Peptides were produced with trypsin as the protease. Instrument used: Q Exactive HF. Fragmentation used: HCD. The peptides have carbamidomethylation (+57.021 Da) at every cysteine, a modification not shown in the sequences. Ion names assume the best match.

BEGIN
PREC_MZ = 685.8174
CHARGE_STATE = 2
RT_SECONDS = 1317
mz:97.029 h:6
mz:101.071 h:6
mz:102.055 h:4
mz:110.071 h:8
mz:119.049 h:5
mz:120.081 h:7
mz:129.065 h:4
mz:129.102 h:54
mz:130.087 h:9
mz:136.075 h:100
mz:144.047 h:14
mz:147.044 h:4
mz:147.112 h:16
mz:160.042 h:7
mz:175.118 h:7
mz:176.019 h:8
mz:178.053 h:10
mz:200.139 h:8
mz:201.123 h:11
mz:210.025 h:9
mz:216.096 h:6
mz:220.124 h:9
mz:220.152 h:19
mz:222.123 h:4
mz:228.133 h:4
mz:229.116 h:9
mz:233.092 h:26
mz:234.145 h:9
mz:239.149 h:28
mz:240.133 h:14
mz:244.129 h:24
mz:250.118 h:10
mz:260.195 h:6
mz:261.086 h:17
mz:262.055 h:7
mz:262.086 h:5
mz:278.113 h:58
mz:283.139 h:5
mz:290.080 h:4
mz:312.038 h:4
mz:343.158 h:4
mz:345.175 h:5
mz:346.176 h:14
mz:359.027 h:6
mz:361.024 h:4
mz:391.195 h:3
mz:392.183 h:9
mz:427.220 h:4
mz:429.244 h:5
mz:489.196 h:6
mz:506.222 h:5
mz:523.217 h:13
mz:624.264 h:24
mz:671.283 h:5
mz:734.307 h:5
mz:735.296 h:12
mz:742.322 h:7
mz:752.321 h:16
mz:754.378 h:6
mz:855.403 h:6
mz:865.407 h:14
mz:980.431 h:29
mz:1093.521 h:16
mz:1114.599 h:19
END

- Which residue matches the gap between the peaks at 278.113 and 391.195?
  The distance between the peaks is 113.082, which fits the residue mass of leucine or isoleucine (L/I), 113.084.

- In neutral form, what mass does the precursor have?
  M = (m/z − 1.00728) × 2 = 1369.620 Da.

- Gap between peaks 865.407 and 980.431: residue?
  The difference is 115.024, which corresponds to aspartate (D), residue mass 115.027.

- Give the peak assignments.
  147.112 = y1, 234.145 = y2, 523.217 = y4, 624.264 = y5, 752.321 = y6, 865.407 = y7, 980.431 = y8, 1093.521 = y9, 278.113 = b2, 391.195 = b3, 506.222 = b4, 129.102 = y1-H2O, 130.087 = y1-NH3, 345.175 = y3-H2O, 734.307 = y6-H2O, 735.296 = y6-NH3, 261.086 = b2-NH3, 489.196 = b4-NH3, 250.118 = a2, 200.139 = internal NI-CO, 201.123 = internal ID-CO, 228.133 = internal NI, 229.116 = internal ID, 262.086 = internal TC, 290.080 = internal CE, 343.158 = internal NID, 101.071 = imm Q, 102.055 = imm E, 136.075 = imm Y

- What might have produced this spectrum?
  YNIDIQTCESK, 0.99

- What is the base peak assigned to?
  The m/z 136.075 peak is imm Y, meaning the immonium ion of tyrosine.

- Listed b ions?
  b2, b3 and b4.

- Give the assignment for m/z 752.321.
  m/z 752.321 is labelled y6, which refers to the last 6 residues (QTCESK), charge 1+.

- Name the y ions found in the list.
  y1, y2, y4, y5, y6, y7, y8 and y9.